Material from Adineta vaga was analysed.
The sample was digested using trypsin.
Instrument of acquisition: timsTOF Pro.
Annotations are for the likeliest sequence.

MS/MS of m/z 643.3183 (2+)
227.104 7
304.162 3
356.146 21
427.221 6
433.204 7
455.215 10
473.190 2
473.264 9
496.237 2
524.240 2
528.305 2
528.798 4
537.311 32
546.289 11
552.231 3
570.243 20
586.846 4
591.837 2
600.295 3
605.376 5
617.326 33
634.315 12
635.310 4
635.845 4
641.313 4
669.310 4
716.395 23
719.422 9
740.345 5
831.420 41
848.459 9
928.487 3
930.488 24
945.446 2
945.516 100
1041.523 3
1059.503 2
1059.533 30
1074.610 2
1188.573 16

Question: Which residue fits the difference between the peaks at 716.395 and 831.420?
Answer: It works out to 115.025, which fits aspartate (D) (residue mass 115.027).

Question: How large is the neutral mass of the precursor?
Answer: The expression (m/z − 1.00728) × 2 evaluates to 1284.622 Da.

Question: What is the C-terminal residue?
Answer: Arginine, written R.

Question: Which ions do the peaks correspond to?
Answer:
m/z 227.104: b2
m/z 304.162: y2
m/z 356.146: b3
m/z 427.221: a4
m/z 433.204: y3
m/z 455.215: b4
m/z 473.190: int. EEVD
m/z 546.289: y4
m/z 552.231: b5-H2O
m/z 570.243: b5
m/z 600.295: y5-NH3
m/z 617.326: y5
m/z 634.315: precursor-H2O++
m/z 641.313: a6
m/z 669.310: b6
m/z 716.395: y6
m/z 740.345: b7
m/z 831.420: y7
m/z 930.488: y8
m/z 1041.523: y9-H2O
m/z 1059.533: y9
m/z 1188.573: y10

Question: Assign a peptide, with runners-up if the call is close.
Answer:
#1 PEEVDVAIEER - very strong

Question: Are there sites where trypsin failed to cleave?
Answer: The peptide contains none.